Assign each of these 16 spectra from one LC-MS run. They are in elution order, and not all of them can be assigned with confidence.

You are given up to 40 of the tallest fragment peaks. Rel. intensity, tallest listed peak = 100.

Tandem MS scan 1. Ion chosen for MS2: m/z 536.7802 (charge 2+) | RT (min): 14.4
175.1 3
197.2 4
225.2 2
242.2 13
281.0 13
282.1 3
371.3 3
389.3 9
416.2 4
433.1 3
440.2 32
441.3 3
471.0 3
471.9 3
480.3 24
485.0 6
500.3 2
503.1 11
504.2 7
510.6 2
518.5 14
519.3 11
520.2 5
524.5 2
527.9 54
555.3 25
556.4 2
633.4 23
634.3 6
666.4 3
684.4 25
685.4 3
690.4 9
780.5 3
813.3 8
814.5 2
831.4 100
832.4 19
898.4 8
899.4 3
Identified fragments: {"y1": 175.1, "b2-NH3": 225.2, "b2": 242.2, "b3-H2O": 371.3, "b3": 389.3, "y7++": 416.2, "y4": 440.2, "y4 13C": 441.3, "y8++": 480.3, "b4-H2O": 500.3, "b4": 518.5, "precursor-H2O++": 527.9, "y5": 555.3, "y5 13C": 556.4, "b5": 633.4, "b5 13C": 634.3, "y6-H2O": 666.4, "y6": 684.4, "y6 13C": 685.4, "b6": 690.4, "y7-H2O": 813.3, "y7": 831.4, "y7 13C": 832.4, "b8": 898.4, "b8 13C": 899.4}
Proposed sequence: LKFEN(+0.98)GAHR
How sure: confident, 99%
Mods: deamidation on N5 | Cleavages seen: 7 of 8 | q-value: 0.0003 | Neutral mass: 1071.546 Da

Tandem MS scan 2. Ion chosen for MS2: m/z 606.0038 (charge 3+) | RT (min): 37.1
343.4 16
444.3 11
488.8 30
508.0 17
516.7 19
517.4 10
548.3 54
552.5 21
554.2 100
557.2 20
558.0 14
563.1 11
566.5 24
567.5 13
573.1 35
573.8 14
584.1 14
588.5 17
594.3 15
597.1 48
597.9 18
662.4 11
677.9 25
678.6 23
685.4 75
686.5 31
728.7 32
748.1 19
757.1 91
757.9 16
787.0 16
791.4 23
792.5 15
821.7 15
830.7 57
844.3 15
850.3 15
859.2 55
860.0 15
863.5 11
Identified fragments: {"b10-H2O++": 508.0, "b10++": 516.7, "y15+++": 554.2, "y10++ or b11-H2O++": 557.2, "b11++": 566.5, "y16+++": 573.1, "y5": 588.5, "y12++": 677.9, "y6": 685.4, "y6 13C": 686.5, "y13++": 728.7, "y14++": 757.1, "y15++": 830.7, "y16++": 859.2}
Proposed sequence: VGFGTGK(+57.02)AQEVPEAIKK
How sure: possible, 55%
Could also be: VGFGTGKAQE(+57.02)VPEAIKK (unlikely, 15%)
The peaks do not settle the modification site.
Neutral mass: 1814.990 Da

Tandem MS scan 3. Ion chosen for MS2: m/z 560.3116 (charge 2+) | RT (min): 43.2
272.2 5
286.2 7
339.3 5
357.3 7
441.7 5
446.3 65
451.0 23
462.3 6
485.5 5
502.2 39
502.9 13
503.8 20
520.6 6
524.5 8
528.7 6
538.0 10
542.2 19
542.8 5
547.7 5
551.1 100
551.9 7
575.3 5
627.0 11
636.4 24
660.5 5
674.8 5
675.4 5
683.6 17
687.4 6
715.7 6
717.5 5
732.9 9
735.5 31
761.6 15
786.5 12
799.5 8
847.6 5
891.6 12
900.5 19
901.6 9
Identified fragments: {"a4": 357.3, "y7++": 446.3, "y8++": 503.8, "precursor-H2O++": 551.1, "y4": 636.4, "y5-H2O": 717.5, "y5": 735.5, "b7-NH3": 799.5, "y7": 891.6}
Proposed sequence: IDGVVK(+57.02)FER
How sure: likely, 75%
Neutral mass: 1118.609 Da

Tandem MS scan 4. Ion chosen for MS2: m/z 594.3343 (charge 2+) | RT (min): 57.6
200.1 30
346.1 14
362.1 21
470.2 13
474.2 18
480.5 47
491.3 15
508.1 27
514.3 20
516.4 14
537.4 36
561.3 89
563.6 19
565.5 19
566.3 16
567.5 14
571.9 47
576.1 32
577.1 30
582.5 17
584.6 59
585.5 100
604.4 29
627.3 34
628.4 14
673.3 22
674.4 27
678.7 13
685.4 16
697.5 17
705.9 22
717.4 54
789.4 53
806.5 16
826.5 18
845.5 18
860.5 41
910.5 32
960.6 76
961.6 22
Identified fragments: {"a2": 200.1, "y4": 362.1, "y5-NH3": 474.2, "y5": 491.3, "y10++": 537.4, "precursor-H2O++": 585.5, "y6": 604.4, "b6": 697.5, "y7": 717.4, "b7": 826.5, "y8": 845.5, "y9": 960.6, "y9 13C": 961.6}
Proposed sequence: (+57.02)-GIDKIIEGASK
How sure: possible, 55%
Neutral mass: 1186.654 Da

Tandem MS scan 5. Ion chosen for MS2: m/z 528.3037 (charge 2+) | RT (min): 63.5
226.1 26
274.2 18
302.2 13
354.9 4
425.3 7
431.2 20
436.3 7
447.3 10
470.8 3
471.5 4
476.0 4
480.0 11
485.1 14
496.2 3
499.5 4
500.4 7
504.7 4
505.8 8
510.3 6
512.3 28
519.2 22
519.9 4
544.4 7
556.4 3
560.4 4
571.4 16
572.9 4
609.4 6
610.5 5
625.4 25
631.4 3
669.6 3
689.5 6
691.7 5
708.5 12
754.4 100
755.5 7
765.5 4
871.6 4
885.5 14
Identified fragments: {"y2": 274.2, "y6++": 354.9, "y7++": 436.3, "y8++": 480.0, "y4": 500.4, "precursor-H2O++": 519.2, "y5": 571.4, "y6": 708.5, "a7": 754.4, "y7": 871.6}
Proposed sequence: PSYHALIVR
How sure: confident, 99%
Mods: none | Cleavages seen: 6 of 8 | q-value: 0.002 | Neutral mass: 1054.593 Da

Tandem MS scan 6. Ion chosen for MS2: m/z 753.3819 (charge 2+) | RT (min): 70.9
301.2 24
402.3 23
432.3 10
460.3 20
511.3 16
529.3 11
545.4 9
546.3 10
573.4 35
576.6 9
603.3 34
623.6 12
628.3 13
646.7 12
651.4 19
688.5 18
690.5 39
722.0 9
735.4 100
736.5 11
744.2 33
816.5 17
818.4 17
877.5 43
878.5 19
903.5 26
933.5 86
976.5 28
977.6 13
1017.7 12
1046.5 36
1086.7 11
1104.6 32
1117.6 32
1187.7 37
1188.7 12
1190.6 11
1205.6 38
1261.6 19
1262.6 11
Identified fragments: -
Proposed sequence: unidentified
Neutral mass: 1504.749 Da

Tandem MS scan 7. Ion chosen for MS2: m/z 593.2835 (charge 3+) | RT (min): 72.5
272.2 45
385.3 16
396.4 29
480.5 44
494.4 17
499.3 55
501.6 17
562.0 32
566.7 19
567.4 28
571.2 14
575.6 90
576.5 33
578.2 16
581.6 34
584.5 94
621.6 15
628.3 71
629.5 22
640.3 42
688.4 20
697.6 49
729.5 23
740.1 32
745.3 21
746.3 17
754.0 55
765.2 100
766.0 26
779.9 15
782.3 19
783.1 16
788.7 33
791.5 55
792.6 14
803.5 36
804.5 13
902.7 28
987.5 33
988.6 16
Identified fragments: {"y2": 272.2, "y3": 385.3, "y6++": 396.4, "b10++": 494.4, "y4": 499.3, "b11-H2O++": 566.7, "b11++": 575.6, "y5": 628.3, "y5 13C": 629.5, "b12++": 640.3, "b13-H2O++": 688.4, "b13++": 697.6, "b14++": 754.0, "y14++": 788.7, "y6": 791.5, "y6 13C": 792.6, "b10": 987.5, "b10 13C": 988.6}
Proposed sequence: AMN(+0.98)HITGGGFYENIPR
How sure: possible, 50%
Neutral mass: 1776.829 Da

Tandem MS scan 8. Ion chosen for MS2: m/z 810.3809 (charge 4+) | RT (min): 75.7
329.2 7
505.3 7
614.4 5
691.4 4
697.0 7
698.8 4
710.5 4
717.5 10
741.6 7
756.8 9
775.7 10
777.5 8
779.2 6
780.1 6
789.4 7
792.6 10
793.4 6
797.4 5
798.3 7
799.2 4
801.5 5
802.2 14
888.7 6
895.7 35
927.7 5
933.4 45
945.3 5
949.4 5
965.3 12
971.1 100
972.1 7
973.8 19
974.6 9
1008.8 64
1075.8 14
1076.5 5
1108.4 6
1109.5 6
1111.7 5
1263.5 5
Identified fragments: {"b3": 329.2, "y18+++": 698.8, "y20+++": 741.6, "y24+++": 895.7, "y25+++": 933.4, "y26+++": 971.1, "y17++": 973.8, "y27+++": 1008.8, "y19++": 1075.8, "y20++": 1111.7}
Proposed sequence: NTIIIC(+57.02)TSNAGFGN(+0.98)GNDAEEKDIMHEMKK
How sure: unlikely, 35%
Could also be: NTIIIC(+57.02)TSNAGFGNGNDAEEKDIMHEMKK with an M+1 precursor (unlikely, 30%); NTIIIC(+57.02)TSNAGFGNGN(+0.98)DAEEKDIMHEMKK (unlikely, 25%)
The extra dalton could be deamidation or an isotope peak.
Neutral mass: 3237.494 Da

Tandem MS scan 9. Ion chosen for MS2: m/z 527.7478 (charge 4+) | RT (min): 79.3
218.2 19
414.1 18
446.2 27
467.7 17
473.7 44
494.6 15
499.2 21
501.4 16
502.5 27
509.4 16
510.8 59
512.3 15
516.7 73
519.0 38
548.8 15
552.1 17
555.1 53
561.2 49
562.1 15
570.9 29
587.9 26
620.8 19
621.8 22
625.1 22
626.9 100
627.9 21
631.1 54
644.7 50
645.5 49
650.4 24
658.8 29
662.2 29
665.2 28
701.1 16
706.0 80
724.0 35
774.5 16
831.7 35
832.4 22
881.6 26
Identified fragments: {"y2": 218.2, "y4 or b4": 446.2, "y12+++": 467.7, "y9++": 502.5, "y13+++ or b13+++": 516.7, "y14+++ or b14+++": 555.1, "y5 or b5": 561.2, "y10++": 570.9, "b10++": 621.8, "y16+++ or y11++": 626.9, "b16+++": 631.1, "b11++": 650.4, "y6": 662.2, "y17+++": 665.2, "y12++": 701.1, "b12++": 724.0, "y13++ or b13++": 774.5, "b14++ or y14++": 831.7, "b15++": 881.6}
Proposed sequence: N(+0.98)DSKDFFLHHGFTDVEAK
How sure: likely, 65%
Neutral mass: 2106.962 Da

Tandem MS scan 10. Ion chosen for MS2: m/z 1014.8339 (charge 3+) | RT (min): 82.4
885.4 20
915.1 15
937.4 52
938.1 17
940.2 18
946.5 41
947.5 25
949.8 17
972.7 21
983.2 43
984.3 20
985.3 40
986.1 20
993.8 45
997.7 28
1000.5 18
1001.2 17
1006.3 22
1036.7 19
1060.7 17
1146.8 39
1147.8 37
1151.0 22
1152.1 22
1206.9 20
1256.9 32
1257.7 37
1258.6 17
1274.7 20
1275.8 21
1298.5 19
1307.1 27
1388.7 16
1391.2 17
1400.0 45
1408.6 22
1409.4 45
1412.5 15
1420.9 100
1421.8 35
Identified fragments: -
Proposed sequence: not identified
Neutral mass: 3041.480 Da

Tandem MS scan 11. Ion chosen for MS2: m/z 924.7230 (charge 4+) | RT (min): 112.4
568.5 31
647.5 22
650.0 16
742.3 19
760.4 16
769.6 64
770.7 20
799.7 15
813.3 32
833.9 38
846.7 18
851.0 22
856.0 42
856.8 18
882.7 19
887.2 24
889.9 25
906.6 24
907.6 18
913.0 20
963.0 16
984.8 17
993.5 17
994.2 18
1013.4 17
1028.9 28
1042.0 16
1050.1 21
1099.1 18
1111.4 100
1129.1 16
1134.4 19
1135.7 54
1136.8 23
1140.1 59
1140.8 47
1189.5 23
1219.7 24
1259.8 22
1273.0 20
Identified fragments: {"y10++": 568.5, "b6": 647.5, "y11++": 650.0, "y13++": 742.3, "y6": 769.6, "y6 13C": 770.7, "y14++": 799.7, "y22+++": 813.3, "y7": 882.7, "b17++": 887.2, "y17++": 963.0, "b19++": 993.5, "y18++": 1013.4, "y10": 1135.7, "y10 13C": 1136.8, "y32+++": 1140.1, "b12": 1259.8}
Proposed sequence: MFSPSPAHFGAEPNSNTNVIDLAYPGVLPVVNK(+57.02)R
How sure: unlikely, 35%
Neutral mass: 3694.863 Da

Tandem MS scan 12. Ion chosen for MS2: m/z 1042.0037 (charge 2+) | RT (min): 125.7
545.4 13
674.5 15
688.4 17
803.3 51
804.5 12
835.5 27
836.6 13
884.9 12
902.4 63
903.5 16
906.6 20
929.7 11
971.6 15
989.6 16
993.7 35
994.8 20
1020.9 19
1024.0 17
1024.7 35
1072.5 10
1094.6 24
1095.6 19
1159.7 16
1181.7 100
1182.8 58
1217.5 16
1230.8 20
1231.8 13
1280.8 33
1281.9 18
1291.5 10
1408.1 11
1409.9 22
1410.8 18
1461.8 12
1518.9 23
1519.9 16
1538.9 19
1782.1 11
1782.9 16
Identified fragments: {"b5": 545.4, "b6": 674.5, "y6": 688.4, "b7": 803.3, "b7 13C": 804.5, "y7": 835.5, "y7 13C": 836.6, "b8": 902.4, "b8 13C": 903.5, "y8": 906.6, "b9-H2O": 971.6, "b9": 989.6, "y9": 993.7, "y9 13C": 994.8, "b10-H2O": 1072.5, "y10": 1094.6, "y10 13C": 1095.6, "y11": 1181.7, "y11 13C": 1182.8, "y12": 1280.8, "y12 13C": 1281.9, "y13": 1409.9, "y13 13C": 1410.8, "y14": 1538.9, "y17": 1782.1}
Proposed sequence: (+57.02)-LMDGAEEVSTSAFADELIK
How sure: likely, 65%
Could also be: LM(+57.02)DGAEEVSTSAFADELIK (unlikely, 5%)
The peaks do not settle the modification site.
Neutral mass: 2081.993 Da

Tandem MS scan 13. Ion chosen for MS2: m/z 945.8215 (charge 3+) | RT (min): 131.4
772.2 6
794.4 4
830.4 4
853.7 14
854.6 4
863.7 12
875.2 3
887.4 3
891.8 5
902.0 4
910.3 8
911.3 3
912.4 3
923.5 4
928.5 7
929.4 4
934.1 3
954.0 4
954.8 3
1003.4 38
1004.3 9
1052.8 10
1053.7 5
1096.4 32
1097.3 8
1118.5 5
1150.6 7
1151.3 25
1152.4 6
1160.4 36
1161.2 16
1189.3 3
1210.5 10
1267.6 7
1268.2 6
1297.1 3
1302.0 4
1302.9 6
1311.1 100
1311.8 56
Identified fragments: {"b8": 830.4, "y15++": 853.7, "y17++": 954.0, "y18++": 1003.4, "y19++": 1052.8, "y20++": 1096.4, "y21++": 1160.4, "y22++": 1210.5, "y23++": 1267.6, "y24++": 1311.1}
Proposed sequence: TISDVQSVVSLYGQ(+0.98)SFVKDDVSIYGK
How sure: likely, 65%
Could also be: TISDVQSVVSLYGQSFVKDDVSIYGK with an M+1 precursor (unlikely, 25%)
The extra dalton could be deamidation or an isotope peak.
Neutral mass: 2834.443 Da

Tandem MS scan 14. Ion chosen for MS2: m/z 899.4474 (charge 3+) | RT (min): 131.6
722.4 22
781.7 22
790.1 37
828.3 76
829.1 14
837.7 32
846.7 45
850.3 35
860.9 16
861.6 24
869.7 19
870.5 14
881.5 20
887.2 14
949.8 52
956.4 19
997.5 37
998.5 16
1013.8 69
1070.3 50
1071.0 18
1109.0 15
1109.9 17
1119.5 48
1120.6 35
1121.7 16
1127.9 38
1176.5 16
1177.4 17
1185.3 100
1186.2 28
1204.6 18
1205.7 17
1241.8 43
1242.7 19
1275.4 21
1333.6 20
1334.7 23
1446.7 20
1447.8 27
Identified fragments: {"b16++ or y14++": 850.3, "y22+++": 861.6, "b9": 869.7, "y16++": 949.8, "b10": 997.5, "y17++": 1013.8, "y18++": 1071.0, "b20++": 1109.0, "y19++ or y9": 1127.9}
Proposed sequence: GGVIDDIKAQWGTLDEFKNEFAN(+0.98)K
How sure: likely, 65%
Could also be: GGVIDDIKAQWGTLDEFKN(+0.98)EFANK (unlikely, 20%); GGVIDDIKAQ(+0.98)WGTLDEFKNEFANK (unlikely, 10%)
The peaks do not settle the modification site.
Neutral mass: 2695.320 Da

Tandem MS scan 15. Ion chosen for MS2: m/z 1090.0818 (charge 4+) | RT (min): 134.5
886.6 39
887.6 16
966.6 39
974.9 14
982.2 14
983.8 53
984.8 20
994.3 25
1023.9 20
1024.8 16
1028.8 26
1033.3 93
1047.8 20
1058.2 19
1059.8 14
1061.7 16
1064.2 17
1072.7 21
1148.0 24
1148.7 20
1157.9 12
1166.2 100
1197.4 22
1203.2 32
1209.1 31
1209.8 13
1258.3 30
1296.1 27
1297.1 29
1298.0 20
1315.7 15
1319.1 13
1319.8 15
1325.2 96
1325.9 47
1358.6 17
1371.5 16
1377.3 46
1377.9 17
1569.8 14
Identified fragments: {"y7": 886.6, "y7 13C": 887.6, "b18++": 982.2, "y16++": 983.8, "y17++": 1047.8, "y19++": 1148.0, "y20++": 1197.4, "y31+++": 1209.1, "y22++": 1297.1, "y10": 1315.7, "y34+++": 1325.2}
Proposed sequence: NIGVSNFEPEHLEALLAQVSIKPVINQVEYHPYLTQHK with an M+2 precursor
How sure: likely, 70%
Could also be: NIGVSNFEPEHLEALLAQVSIKPVIN(+0.98)QVEYHPYLTQHK with an M+1 precursor (unlikely, 10%)
The extra dalton could be deamidation or an isotope peak.
Neutral mass: 4356.298 Da (M+2 peak)

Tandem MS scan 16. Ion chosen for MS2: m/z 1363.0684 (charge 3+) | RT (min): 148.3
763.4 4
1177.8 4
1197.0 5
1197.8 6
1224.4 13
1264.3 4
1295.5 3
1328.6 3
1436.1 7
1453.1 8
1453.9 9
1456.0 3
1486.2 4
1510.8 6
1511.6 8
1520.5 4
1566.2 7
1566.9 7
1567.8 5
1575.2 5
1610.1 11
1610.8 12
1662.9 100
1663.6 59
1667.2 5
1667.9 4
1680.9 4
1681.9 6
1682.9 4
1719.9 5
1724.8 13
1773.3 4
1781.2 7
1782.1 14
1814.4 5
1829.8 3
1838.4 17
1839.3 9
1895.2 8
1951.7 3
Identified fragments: {"b6": 763.4, "y22++": 1224.4, "y27++": 1486.2, "b13-NH3": 1510.8, "y14-H2O": 1610.8, "y30++": 1662.9}
Proposed sequence: NIYQMIPQEVTPLIPSSLVATYPFNN(+0.98)ESPIVTLIKR
How sure: unlikely, 25%
Could also be: NIYQMIPQEVTPLIPSSLVATYPFN(+0.98)NESPIVTLIKR (unlikely, 25%)
The peaks do not settle the modification site.
Neutral mass: 4086.183 Da

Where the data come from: Organism: Staphylococcus aureus subsp. aureus str. Newman. The sample: strain: Newman; material: cells; medium: chemically defined medium without methionine; treatment: methionine addition after methionine deprivation; dose: 10 mM methionine; time: 240 min after methionine addition; method: Orbitrap Elite, label-free. Digestion was done with trypsin. Fragmentation type: CID. MS2 resolution: low (0.5 m/z tolerance).